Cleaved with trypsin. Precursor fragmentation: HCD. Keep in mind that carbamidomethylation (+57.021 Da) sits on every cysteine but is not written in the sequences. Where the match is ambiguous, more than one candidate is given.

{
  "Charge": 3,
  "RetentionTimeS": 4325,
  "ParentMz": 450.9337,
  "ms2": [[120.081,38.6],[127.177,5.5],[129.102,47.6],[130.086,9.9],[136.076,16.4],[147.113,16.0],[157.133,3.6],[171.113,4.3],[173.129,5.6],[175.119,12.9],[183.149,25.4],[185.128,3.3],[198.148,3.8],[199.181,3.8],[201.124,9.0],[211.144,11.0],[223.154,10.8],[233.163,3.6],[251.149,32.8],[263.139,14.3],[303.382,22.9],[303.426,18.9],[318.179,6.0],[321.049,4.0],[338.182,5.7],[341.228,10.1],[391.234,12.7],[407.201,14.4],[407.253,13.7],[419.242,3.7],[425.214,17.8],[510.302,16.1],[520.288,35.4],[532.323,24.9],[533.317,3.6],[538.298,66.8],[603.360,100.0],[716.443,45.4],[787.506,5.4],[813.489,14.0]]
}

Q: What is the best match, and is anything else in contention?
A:
#1 HLSSLPLAIRPF (confident, 99%)

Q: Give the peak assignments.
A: 263.139 y2; 419.242 y3; 532.323 y4; 603.360 y5; 716.443 y6; 813.489 y7; 407.253 y7^2; 251.149 b2; 338.182 b3; 425.214 b4; 538.298 b5; 318.179 b6^2; 407.201 b4-18; 520.288 b5-18; 223.154 a2; 510.302 a5; 157.133 int(LA-28); 173.129 int(LS-28); 183.149 int(LP-28); 185.128 int(LA); 201.124 int(LS); 211.144 int(LP); 341.228 int(AIR); 120.081 immonium F

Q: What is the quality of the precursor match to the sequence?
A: The m/z calculates to 450.9346, so the error is -2.0 ppm.

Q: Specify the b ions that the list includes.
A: b2, b3, b4, b5 and b6.